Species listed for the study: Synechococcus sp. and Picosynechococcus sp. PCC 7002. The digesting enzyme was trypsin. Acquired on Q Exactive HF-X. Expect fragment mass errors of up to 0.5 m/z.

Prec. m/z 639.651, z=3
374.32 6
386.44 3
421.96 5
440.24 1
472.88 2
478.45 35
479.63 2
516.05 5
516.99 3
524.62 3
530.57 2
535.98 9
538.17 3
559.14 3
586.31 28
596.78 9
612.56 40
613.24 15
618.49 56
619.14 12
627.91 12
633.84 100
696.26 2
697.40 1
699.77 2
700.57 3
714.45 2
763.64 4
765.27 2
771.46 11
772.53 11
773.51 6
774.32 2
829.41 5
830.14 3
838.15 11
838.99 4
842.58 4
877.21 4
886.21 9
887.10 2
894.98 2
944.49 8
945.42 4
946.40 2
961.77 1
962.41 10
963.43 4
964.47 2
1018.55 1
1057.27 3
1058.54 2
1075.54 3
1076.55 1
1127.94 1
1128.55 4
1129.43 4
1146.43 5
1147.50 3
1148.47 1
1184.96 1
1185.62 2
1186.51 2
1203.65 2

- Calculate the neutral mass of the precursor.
  In daltons, 1915.931, from (m/z − 1.00728) × 3.

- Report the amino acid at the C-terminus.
  Lysine [K].

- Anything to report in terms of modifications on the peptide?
  Yes, the following: oxidation on M4.

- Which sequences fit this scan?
  EIEM[Oxidation]GRDDLAGKPDNIK - very high, 99%

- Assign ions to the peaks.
  - 633.84: p-H2O^3
- 478.45: y9^2
- 586.31: y5
- 838.15: y15^2
- 772.53: b14^2
- 771.46: y7
- 962.41: b8
- 886.21: b16^2
- 596.78: y16^3
- 535.98: y10^2
- 944.49: b8-H2O
- 374.32: y3
- 1146.43: b10
- 421.96: y8^2
- 963.43: b8 iso1
- 842.58: y8
- 1128.55: b10-H2O
- 1147.50: b10 iso1
- 538.17: b9^2
- 1075.54: b9
- 1185.62: y11
- 1076.55: b9 iso1

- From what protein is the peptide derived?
  Elongation factor Ts (tsf, B1XQQ0, Picosynechococcus sp.), residues 126 to 142.

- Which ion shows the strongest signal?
  mz=633.84; ion=p-H2O^3; description=the whole peptide after loss of water